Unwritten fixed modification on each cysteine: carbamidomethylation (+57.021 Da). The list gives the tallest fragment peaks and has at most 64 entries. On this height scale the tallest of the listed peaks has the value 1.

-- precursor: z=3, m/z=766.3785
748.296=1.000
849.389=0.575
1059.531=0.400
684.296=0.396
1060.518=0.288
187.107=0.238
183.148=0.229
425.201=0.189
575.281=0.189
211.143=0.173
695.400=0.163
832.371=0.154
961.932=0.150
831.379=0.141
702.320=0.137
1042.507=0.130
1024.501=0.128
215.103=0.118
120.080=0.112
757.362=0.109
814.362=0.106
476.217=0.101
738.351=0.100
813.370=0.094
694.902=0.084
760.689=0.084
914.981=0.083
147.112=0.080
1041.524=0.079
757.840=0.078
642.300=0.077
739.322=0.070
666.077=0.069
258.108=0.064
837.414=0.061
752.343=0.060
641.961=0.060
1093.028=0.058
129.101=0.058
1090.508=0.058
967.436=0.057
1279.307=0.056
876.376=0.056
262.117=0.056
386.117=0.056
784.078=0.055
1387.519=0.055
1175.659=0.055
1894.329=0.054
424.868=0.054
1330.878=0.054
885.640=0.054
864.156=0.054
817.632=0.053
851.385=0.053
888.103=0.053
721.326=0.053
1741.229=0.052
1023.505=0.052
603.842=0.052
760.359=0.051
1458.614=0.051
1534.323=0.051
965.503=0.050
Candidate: DVFNVYVNSSIPIPSSNSTEK (confidence 90%)
Elemental formula: C101H157N25O36
Calculated monoisotopic mass: 2296.1223 Da
Precursor error: -3.8 ppm
Bond coverage: 9 of 20
Precursor neutral mass: 2296.114 Da
Order not fixed by the main ion series: D1-V2, F3-N4, N8-I11, P12-I13, S15-E20
Identified fragments: 147.112 y1; 752.343 y7; 849.389 y8; 425.201 y8(2+); 1059.531 y10; 215.103 b2; 476.217 b4; 575.281 b5; 738.351 b6; 837.414 b7; 129.101 y1-H2O; 831.379 y8-H2O; 832.371 y8-NH3; 1041.524 y10-H2O; 1042.507 y10-NH3; 721.326 b6-NH3; 187.107 a2; 120.080 imm. F

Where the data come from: Sample details: run type: standard. Fragmentation used: HCD. Source: synthetic peptides.